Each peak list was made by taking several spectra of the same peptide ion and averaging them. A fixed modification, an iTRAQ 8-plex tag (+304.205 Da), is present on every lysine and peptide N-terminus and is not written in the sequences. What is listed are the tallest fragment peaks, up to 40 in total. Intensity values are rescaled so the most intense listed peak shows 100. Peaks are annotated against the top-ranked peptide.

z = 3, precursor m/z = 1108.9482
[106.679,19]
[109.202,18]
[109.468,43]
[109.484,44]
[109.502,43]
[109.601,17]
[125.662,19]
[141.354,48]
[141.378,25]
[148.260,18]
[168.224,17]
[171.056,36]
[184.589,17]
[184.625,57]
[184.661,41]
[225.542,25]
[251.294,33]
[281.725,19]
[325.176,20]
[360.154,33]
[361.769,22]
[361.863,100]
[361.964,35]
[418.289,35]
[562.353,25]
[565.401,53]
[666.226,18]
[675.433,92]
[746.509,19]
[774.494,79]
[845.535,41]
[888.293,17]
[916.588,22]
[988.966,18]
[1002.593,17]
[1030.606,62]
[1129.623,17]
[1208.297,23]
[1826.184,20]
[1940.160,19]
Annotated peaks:
360.154: int. PFD
418.289: b1
562.353: b3
675.433: b4
746.509: a5
774.494: b5
845.535: b6
916.588: b7
1030.606: b8
Potential peptides:
1. ISGLVAANVIPSPFDYADVVTTTTHK | high
Chemical formula: C137[13C]14H242N36[15N]2O45
Calculated monoisotopic mass: 3323.8227 Da
Cleavages seen: 7 of 25
From protein: Serine hydroxymethyltransferase 1, mitochondrial (SHM1, Q9SZJ5)
Residues: 261-286
Protein's organism: Arabidopsis thaliana
Residues the ladder does not order: S2-G3, V9-K26

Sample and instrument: Sample species: Arabidopsis thaliana. MS2 fragmentation method: HCD.